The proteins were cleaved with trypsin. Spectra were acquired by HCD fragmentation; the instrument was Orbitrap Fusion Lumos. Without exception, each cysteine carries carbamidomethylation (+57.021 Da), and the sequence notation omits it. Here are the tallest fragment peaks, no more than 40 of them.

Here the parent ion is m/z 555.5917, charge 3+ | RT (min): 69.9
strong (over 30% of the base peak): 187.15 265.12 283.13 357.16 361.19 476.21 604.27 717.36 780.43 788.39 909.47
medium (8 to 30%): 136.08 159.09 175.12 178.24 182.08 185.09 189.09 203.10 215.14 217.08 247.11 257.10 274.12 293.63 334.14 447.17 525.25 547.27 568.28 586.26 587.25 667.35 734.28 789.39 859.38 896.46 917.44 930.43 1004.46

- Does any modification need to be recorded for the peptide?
  No modification to report.

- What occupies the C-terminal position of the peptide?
  Residue: arginine (R).

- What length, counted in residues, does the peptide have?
  Peptide length = 15 residues.

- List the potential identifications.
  {"TISTEESEAIQDGER": "99%"}

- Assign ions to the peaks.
  y1 (175.12); y3 (361.19); y4 (476.21); y5 (604.27); y6 (717.36); y7 (788.39); y8 (917.44); y9 (1004.46); b2 (215.14); y5-H2O (586.26); y5-NH3 (587.25); y5-H2O++ (293.63); b8-H2O (859.38); a2 (187.15); internal ST (189.09); internal ES (217.08); internal STEE (447.17)

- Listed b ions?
  b2.

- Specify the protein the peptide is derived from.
  Probable coatomer subunit beta' (copb-2, Q20168), residues 329 to 343.